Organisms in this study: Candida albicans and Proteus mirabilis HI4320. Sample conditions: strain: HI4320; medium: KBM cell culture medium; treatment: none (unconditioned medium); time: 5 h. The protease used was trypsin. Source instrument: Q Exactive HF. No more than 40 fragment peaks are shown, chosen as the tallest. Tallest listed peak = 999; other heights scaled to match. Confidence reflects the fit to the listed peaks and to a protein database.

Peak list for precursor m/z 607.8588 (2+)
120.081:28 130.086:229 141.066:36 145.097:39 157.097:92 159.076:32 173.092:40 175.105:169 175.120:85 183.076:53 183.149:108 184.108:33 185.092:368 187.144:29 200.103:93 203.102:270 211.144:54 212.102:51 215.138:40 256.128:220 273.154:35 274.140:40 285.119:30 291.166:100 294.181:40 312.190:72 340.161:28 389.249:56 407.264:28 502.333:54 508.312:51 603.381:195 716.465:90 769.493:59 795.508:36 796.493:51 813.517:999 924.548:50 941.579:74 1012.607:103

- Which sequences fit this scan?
  TTAQPITLTIR (secure)

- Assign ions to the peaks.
  145.097 is internal-TA-CO | 173.092 is internal-TA | 175.105 is a(2) | 175.120 is y(1) | 183.149 is internal-PI-CO | 185.092 is b(2)-H2O | 187.144 is internal-IT-CO | 200.103 is internal-AQ | 203.102 is b(2) | 211.144 is internal-PI | 215.138 is internal-IT | 256.128 is b(3)-H2O | 274.140 is b(3) | 294.181 is internal-PIT-H2O | 312.190 is internal-PIT | 389.249 is y(3) | 407.264 is y(7)(2+) | 502.333 is y(4) | 603.381 is y(5) | 716.465 is y(6) | 795.508 is y(7)-H2O | 796.493 is y(7)-NH3 | 813.517 is y(7) | 924.548 is y(8)-NH3 | 941.579 is y(8) | 1012.607 is y(9)

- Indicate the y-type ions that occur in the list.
  y1, y3, y4, y5, y6, y7, y8 and y9.

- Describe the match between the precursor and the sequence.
  The mass error is 0.0 ppm, as the calculated m/z is 607.8588.

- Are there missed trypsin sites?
  The peptide contains none.